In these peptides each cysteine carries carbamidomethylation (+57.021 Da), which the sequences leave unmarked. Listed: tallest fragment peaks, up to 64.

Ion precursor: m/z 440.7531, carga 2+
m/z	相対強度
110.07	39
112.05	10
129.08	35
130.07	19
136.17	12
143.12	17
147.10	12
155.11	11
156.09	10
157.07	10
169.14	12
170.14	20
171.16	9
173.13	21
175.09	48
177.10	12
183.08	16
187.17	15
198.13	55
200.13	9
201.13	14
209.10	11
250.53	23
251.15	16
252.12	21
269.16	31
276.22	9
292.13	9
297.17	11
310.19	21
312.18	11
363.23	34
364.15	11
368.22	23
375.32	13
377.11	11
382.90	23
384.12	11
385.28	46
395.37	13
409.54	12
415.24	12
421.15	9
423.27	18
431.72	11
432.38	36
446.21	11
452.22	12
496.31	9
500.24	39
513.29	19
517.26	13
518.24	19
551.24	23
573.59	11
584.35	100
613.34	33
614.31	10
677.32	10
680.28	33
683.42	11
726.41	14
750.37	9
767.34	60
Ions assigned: 175.09 is y1; 385.28 is y3; 513.29 is y4; 584.35 is y5; 683.42 is y6; 198.13 is b2; 297.17 is b3; 368.22 is b4; 170.14 is a2; 269.16 is a3; 496.31 is b5 or y4-NH3; 431.72 is p-H2O²⁺
Best candidate: (+26.02)-NGVAQPLR (highly likely, 85%) or something unlisted (less likely, 15%)
PTMs: an acetaldehyde adduct on the N-terminus
Theoretical neutral mass: 879.4926 Da
Precursor error: -1.1 ppm
Share of listed intensity explained: 30%
Bond coverage: 5 of 7
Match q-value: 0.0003
Precursor neutral mass: 879.492 Da
Order not shown by the fragments: N1-G2, P6-L7

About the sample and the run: The sample analysed here came from Salmonella phage SPN3US. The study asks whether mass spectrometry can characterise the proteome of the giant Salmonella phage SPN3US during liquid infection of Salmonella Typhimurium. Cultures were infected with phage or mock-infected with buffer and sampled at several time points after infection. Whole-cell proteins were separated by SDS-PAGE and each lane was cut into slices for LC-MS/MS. Recorded for this sample: material: cells; medium: M9CA medium with glucose. The proteins underwent trypsin digestion. Data were collected on Orbitrap Fusion Lumos. Expect fragment mass errors of up to 0.5 m/z.